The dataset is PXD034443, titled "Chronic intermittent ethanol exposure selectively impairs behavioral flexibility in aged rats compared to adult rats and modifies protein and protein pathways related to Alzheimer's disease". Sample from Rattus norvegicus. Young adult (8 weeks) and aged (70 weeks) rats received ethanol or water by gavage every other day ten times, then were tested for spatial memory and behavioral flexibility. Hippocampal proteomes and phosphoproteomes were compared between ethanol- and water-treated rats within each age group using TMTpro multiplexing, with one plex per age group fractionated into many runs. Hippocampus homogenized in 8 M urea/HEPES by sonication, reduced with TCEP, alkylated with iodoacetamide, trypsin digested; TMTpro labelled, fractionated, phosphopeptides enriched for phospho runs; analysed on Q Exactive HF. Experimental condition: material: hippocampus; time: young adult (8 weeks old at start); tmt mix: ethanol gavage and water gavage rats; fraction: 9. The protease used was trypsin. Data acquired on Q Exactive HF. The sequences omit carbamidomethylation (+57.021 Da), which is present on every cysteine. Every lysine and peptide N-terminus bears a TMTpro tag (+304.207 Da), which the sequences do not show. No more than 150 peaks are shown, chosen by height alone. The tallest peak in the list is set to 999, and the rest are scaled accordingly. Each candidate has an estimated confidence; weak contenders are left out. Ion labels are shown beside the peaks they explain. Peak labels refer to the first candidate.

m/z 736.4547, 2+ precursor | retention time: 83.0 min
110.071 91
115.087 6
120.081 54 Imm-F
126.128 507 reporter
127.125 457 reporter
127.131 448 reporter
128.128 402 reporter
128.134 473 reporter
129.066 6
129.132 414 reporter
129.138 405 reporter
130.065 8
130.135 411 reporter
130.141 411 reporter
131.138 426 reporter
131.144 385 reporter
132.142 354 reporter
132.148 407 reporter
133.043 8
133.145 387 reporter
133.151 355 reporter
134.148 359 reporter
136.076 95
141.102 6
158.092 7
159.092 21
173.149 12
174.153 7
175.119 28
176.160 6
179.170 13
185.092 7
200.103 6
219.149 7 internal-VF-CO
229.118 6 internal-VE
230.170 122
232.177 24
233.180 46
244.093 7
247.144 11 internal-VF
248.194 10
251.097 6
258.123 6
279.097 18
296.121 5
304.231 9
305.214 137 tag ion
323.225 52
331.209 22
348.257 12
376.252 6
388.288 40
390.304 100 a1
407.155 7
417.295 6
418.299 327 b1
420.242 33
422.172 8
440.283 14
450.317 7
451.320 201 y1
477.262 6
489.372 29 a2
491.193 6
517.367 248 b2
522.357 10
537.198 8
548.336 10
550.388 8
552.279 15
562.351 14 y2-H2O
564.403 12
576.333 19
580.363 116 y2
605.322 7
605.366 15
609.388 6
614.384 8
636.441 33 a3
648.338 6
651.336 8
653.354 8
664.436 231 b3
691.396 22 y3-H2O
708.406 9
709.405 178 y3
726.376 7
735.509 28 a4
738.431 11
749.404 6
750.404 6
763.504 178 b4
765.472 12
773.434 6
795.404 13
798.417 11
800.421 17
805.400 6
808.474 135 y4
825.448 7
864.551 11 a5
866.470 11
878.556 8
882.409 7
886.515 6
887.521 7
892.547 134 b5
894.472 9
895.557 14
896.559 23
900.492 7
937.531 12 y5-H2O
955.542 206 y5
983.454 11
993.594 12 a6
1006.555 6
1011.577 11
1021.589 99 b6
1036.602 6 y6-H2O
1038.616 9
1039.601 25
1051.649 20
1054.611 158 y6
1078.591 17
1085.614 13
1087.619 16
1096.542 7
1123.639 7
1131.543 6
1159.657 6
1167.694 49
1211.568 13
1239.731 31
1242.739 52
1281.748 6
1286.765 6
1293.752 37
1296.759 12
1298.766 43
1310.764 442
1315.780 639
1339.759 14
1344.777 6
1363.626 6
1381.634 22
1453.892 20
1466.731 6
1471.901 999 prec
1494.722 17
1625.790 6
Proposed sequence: LVFVEEK
Reliability: 0.99
Modified residues: only the fixed ones
Theoretical neutral mass: 1470.8943 Da
Explained intensity: 79%
Cleavages seen: 6 of 6
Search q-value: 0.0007
From protein: Sentrin-specific protease 8 (Senp8, Q5FVJ8)
Position in protein: 147-153
Protein's organism: Rattus norvegicus
Order taken from the database: none